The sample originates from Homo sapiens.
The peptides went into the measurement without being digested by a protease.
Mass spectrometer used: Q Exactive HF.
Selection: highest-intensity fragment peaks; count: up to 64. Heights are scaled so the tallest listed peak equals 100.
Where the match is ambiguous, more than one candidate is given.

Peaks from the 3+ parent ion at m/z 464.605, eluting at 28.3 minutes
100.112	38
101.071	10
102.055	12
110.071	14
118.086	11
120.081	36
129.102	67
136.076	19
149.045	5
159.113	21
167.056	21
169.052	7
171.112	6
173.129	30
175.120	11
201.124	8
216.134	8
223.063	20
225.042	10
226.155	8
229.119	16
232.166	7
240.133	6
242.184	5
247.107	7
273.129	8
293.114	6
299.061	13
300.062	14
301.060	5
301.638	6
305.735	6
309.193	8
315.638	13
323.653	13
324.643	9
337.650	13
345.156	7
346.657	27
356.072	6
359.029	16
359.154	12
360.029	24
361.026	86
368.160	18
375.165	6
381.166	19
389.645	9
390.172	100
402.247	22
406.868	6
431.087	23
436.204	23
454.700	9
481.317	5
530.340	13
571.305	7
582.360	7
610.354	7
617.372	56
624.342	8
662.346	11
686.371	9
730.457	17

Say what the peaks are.
101.071	Q immonium
102.055	E immonium
120.081	b2-H2O^2
136.076	Y immonium
175.120	y1
240.133	b2-NH3
309.193	y5^2
402.247	y3
530.340	y4
617.372	y5
662.346	b5
730.457	y6

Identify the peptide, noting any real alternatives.
KQYELLSKNLR
Confidence: high, 99%

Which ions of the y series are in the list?
y1, y3, y4, y5 and y6.

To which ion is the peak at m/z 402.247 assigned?
m/z 402.247 = y3; the last 3 residues (NLR), charge 1+.

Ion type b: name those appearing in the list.
b5.

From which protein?
Schlafen family member 5 (SLFN5, Q08AF3), residues 559 to 569.